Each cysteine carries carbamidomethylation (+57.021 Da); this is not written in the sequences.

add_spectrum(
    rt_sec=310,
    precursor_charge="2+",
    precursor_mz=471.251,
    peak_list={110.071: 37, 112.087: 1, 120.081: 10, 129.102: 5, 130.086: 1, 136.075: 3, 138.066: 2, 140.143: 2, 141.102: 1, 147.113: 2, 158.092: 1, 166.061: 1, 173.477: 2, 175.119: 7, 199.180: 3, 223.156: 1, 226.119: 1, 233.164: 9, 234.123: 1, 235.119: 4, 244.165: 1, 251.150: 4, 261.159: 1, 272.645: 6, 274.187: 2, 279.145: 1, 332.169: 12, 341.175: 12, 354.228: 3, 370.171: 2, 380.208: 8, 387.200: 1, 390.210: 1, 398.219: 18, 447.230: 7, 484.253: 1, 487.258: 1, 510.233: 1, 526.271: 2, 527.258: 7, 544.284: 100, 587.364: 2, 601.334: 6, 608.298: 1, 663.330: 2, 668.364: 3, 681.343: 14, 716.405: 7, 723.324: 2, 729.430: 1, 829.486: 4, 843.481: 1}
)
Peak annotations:
110.071  H immonium
112.087  R-NH3 immonium
120.081  F immonium
158.092  y(1)-NH3+
175.119  y(1)+
223.156  int(LH-CO)
233.164  a(2)+
235.119  int(HP)
251.150  int(LH)
261.159  b(2)+
272.645  y(5)++
332.169  y(6)-H2O++
341.175  y(6)++
370.171  int(PGSQ)
380.208  b(3)-H2O+
390.210  y(3)+
398.219  b(3)+
447.230  y(4)+
526.271  y(5)-H2O+
527.258  y(5)-NH3+
544.284  y(5)+
663.330  y(6)-H2O+
681.343  y(6)+
Candidates:
1. FLHPGSQR - 0.99
Modifications: none; Backbone bonds with an ion: 5 of 7; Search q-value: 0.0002; Stretches of unproven order: F1-L2, S6-Q7

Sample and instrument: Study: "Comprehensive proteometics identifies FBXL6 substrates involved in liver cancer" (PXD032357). The origin of the sample is Mus musculus. Experimental condition: material: liver tissue; health: tumour-adjacent tissue. Digestion protease: trypsin. Instrument used: Orbitrap Fusion. Fragmentation used: HCD.